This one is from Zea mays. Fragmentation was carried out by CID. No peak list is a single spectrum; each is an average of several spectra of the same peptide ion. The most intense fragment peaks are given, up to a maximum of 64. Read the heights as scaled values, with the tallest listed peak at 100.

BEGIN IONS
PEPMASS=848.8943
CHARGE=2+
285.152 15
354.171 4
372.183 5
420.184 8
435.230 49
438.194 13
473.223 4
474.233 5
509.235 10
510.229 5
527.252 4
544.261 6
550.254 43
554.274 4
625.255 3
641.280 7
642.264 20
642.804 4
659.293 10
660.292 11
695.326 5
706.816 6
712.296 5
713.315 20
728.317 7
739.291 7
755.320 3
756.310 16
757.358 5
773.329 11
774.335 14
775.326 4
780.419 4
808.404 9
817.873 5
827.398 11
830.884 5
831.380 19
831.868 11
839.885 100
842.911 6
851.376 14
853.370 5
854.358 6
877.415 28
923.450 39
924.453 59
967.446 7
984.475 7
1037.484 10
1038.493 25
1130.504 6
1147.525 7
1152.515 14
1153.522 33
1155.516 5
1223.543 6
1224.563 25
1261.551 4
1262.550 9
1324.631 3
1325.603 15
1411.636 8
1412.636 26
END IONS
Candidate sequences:
#1 QGVSTADN(deam)PLYDPYR, near certain, 99%
Elemental formula: C74H109N19O27; Calculated mass: 1695.7740 Da; Explained intensity: 64%; Bond coverage: 9 of 14; Stretches of unproven order: Q1-V3, P9-L10, P13-R15
Labelled peaks:
435.23 → y3 +PYR
550.25 → y4 +D
713.32 → y5 +Y
923.45 → y7 +PL
1038.49 → y8 +N(deam)
1153.52 → y9 +D
1224.56 → y10 +A
1325.60 → y11 +T
1412.64 → y12 +S
706.82 → y12++
285.15 → b3 +QGV
372.18 → b4 +S
473.22 → b5 +T
544.26 → b6 +A
659.29 → b7 +D
774.34 → b8 +N(deam)
984.48 → b10 +PL
1147.53 → b11 +Y
1262.55 → b12 +D
695.33 → y5-H2O
808.40 → y6-H2O
354.17 → b4-H2O
527.25 → b6-NH3
641.28 → b7-H2O
642.26 → b7-NH3
756.31 → b8-H2O
853.37 → b9-H2O
854.36 → b9-NH3
967.45 → b10-NH3
1130.50 → b11-NH3
839.89 → precursor-H2O++
775.33 → b8 M+1